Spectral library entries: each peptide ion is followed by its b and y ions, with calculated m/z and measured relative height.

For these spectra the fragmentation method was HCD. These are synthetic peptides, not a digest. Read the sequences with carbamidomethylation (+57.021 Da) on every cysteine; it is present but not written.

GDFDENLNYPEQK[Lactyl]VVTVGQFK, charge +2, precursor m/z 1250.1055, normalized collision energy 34
m=147.113;h=10 <y1+>,
m=294.181;h=37 <y2+>,
m=320.124;h=5 <b3+>,
m=435.151;h=15 <b4+>,
m=479.261;h=80 <y4+>,
m=564.194;h=7 <b5+>,
m=578.330;h=26 <y5+>,
m=679.377;h=84 <y6+>,
m=716.396;h=8 <y12++>,
m=778.446;h=55 <y7+>,
m=791.321;h=20 <b7+>,
m=877.514;h=30 <y8+>,
m=1068.427;h=19 <b9+>,
m=1077.630;h=11 <y9+>,
m=1205.689;h=9 <y10+>,
m=1334.731;h=9 <y11+>,
m=1431.784;h=100 <y12+>,
m=1594.848;h=23 <y13+>,
m=1708.891;h=9 <y14+>

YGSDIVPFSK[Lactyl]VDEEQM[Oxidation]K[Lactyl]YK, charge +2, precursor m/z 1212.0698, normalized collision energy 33
m=147.113;h=9 <y1+>,
m=221.092;h=18 <b2+>,
m=308.124;h=16 <b3+>,
m=310.176;h=12 <y2+>,
m=423.151;h=100 <b4+>,
m=510.292;h=20 <y3+>,
m=536.235;h=32 <b5+>,
m=657.328;h=10 <y4+>,
m=785.386;h=14 <y5+>,
m=894.922;h=12 <y13++>,
m=914.429;h=15 <y6+>,
m=1043.471;h=16 <y7+>,
m=1158.498;h=19 <y8+>,
m=1257.567;h=15 <y9+>,
m=1457.683;h=9 <y10+>,
m=1544.715;h=15 <y11+>,
m=1788.836;h=54 <y13+>

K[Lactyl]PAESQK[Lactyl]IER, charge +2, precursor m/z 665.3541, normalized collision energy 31
m=175.119;h=44 <y1+>,
m=298.176;h=31 <b2+>,
m=304.162;h=16 <y2+>,
m=369.213;h=45 <b3+>,
m=416.730;h=3 <y6++>,
m=417.246;h=12 <y3+>,
m=457.235;h=2 <b7++>,
m=498.256;h=13 <b4+>,
m=516.770;h=1 <y8++>,
m=565.296;h=100 <y9++>,
m=585.288;h=4 <b5+>,
m=617.362;h=11 <y4+>,
m=713.346;h=9 <b6+>,
m=745.420;h=10 <y5+>,
m=832.452;h=58 <y6+>,
m=913.463;h=4 <b7+>,
m=961.495;h=45 <y7+>,
m=1026.547;h=2 <b8+>,
m=1032.532;h=67 <y8+>,
m=1129.585;h=66 <y9+>,
m=1155.589;h=3 <b9+>

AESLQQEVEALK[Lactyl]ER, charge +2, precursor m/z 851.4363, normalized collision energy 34
m=175.119;h=36 <y1+>,
m=201.087;h=32 <b2+>,
m=288.119;h=45 <b3+>,
m=304.162;h=13 <y2+>,
m=401.203;h=6 <b4+>,
m=504.278;h=30 <y3+>,
m=529.262;h=4 <b5+>,
m=617.362;h=23 <y4+>,
m=657.320;h=4 <b6+>,
m=688.399;h=47 <y5+>,
m=786.363;h=3 <b7+>,
m=817.441;h=71 <y6+>,
m=885.431;h=2 <b8+>,
m=916.510;h=68 <y7+>,
m=1045.552;h=77 <y8+>,
m=1173.611;h=100 <y9+>,
m=1301.670;h=49 <y10+>,
m=1414.754;h=7 <y11+>,
m=1501.786;h=8 <y12+>

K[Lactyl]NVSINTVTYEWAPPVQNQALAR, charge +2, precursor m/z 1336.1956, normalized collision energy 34
m=175.119;h=4 <y1+>,
m=246.156;h=2 <y2+>,
m=315.166;h=16 <b2+>,
m=359.240;h=2 <y3+>,
m=414.235;h=14 <b3+>,
m=430.277;h=2 <y4+>,
m=501.267;h=4 <b4+>,
m=558.336;h=2 <y5+>,
m=614.351;h=2 <b5+>,
m=672.379;h=4 <y6+>,
m=728.394;h=2 <b6+>,
m=800.437;h=4 <y7+>,
m=829.441;h=1 <b7+>,
m=899.506;h=1 <y8+>,
m=928.510;h=1 <b8+>,
m=996.559;h=6 <y9+>,
m=1029.557;h=1 <b9+>,
m=1093.611;h=100 <y10+>,
m=1164.648;h=21 <y11+>,
m=1321.663;h=1 <b11+>,
m=1350.728;h=18 <y12+>,
m=1479.770;h=11 <y13+>,
m=1578.780;h=1 <b13+>,
m=1642.834;h=6 <y14+>,
m=1743.881;h=12 <y15+>,
m=1842.950;h=3 <y16+>,
m=1943.997;h=2 <y17+>